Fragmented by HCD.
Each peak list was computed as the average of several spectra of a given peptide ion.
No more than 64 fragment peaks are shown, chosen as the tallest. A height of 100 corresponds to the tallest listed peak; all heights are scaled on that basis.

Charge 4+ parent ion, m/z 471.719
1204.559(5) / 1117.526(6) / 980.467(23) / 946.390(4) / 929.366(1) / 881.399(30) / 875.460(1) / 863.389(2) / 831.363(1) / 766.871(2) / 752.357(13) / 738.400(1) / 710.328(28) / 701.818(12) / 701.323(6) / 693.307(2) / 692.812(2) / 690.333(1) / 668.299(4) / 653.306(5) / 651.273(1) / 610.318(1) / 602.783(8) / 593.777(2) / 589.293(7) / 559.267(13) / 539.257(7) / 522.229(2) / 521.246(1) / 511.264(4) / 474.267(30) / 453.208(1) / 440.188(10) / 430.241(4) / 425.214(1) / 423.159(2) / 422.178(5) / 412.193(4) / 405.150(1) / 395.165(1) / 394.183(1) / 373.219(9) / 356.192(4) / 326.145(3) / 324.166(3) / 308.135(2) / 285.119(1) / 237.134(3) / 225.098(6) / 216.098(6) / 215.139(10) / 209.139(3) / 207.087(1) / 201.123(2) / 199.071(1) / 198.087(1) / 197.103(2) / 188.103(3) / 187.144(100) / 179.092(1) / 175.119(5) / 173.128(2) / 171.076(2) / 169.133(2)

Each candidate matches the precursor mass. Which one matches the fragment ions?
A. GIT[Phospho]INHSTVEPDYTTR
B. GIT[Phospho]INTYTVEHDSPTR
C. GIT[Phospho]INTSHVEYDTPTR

C, which is GIT[Phospho]INTSHVEYDTPTR. Number of matched b and y ions: 7 for A, 8 for B and 14 for C.

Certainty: 98%
Identified fragments: 175.119 -> y1; 373.219 -> y3; 474.267 -> y4; 589.293 -> y5; 752.357 -> y6; 881.399 -> y7; 980.467 -> y8; 1117.526 -> y9; 559.267 -> y9++; 1204.559 -> y10; 602.783 -> y10++; 653.306 -> y11++; 710.328 -> y12++; 766.871 -> y13++; 356.192 -> y3-NH3; 863.389 -> y7-H2O; 593.777 -> y10-H2O++; 701.323 -> y12-H2O++; 701.818 -> y12-NH3++; 188.103 -> internal NT-CO; 197.103 -> internal SH-CO; 198.087 -> internal NT-H2O; 207.087 -> internal SH-H2O; 209.139 -> internal HV-CO; 216.098 -> internal NT; 225.098 -> internal SH; 237.134 -> internal HV; 308.135 -> internal TSH-H2O; 324.166 -> internal SHV; 326.145 -> internal TSH; 425.214 -> internal TSHV; 440.188 -> internal NTSH; 453.208 -> internal SHVE; 522.229 -> internal IT[Phospho]IN